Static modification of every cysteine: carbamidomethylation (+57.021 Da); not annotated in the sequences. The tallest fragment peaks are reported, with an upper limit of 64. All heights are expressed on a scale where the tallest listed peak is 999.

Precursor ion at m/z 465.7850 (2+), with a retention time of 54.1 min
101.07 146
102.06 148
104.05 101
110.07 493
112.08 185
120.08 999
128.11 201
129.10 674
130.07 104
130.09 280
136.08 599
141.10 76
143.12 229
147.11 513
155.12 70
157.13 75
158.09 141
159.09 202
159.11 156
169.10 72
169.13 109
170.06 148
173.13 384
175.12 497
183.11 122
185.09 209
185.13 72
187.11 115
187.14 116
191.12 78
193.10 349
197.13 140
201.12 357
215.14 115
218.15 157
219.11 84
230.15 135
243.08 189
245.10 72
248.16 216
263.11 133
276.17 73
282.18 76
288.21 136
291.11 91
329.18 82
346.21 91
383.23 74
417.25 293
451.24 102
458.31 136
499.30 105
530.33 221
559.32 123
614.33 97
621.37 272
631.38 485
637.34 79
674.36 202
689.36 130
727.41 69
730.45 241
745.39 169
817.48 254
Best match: LSVTIAQAK (0.99)
Chemical formula: C41H75N11O13
Mass error: +0.9 ppm
Matched intensity: 35%
Protein match: Toll-interacting protein (A0A8R2M014)
Position in protein: 66-74
Measured neutral mass: 929.555 Da
Residues the ladder does not order: none
What each peak is: Q immonium at 101.07, y1-H2O at 129.10, y1-NH3 at 130.09, y1 at 147.11, a2 at 173.13, b2-H2O at 183.11, b2 at 201.12, y2 at 218.15, b3-H2O at 282.18, y3-NH3 at 329.18, y3 at 346.21, b4-H2O at 383.23, y4 at 417.25, y5 at 530.33, y6 at 631.38, y7 at 730.45, y8 at 817.48

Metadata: Organism of origin: Bombyx mori. Recorded for this sample: material: whole animal; time: pupa, day 3 post-pupation; stage: pupa. Digestion enzyme: trypsin. Instrument: Orbitrap Exploris 480, HCD.